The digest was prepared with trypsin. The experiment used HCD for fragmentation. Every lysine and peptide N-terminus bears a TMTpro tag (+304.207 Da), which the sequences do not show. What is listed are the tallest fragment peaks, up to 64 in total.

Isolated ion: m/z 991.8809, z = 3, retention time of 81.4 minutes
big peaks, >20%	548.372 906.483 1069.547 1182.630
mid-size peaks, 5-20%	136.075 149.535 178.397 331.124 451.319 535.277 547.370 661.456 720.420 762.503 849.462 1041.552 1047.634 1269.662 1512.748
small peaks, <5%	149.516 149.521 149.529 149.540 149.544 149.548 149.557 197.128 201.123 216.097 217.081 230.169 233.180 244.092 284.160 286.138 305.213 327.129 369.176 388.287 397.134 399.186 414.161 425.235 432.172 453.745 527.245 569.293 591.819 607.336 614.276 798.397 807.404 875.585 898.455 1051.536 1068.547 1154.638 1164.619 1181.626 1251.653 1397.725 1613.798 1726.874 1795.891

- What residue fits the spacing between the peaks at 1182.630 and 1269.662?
  The residue mass of serine (S) is 87.032, which matches the gap of 87.032.

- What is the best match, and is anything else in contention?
  GTGSLEGYISQDTLSIGDLTIPK
How sure: confident, 99%

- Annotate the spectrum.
  548.372,y2
1069.547,b8
1182.630,b9
906.483,b7
849.462,b6
1269.662,b10
451.319,y1
136.075,Imm-Y
661.456,y3
1041.552,a8
1047.634,y7
720.420,b5
762.503,y4
331.124,int(SQD)
1512.748,b12
607.336,b4
216.097,int(SQ)
1397.725,b11
1613.798,b13
305.213,whole tag
432.172,int(SQDT)
875.585,y5
1795.891,b15-H2O
201.123,int(SL)
1251.653,b10-H2O
286.138,int(IGD)
1164.619,b9-H2O
1726.874,b14
1154.638,a9
244.092,int(QD)
217.081,int(DT)
1051.536,b8-H2O

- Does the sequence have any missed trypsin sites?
  Zero.

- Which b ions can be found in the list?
  b4, b5, b6, b7, b8, b9, b10, b11, b12, b13 and b14.

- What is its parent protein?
  Saccharopepsin (PEP4, P07267), residues 153 to 175.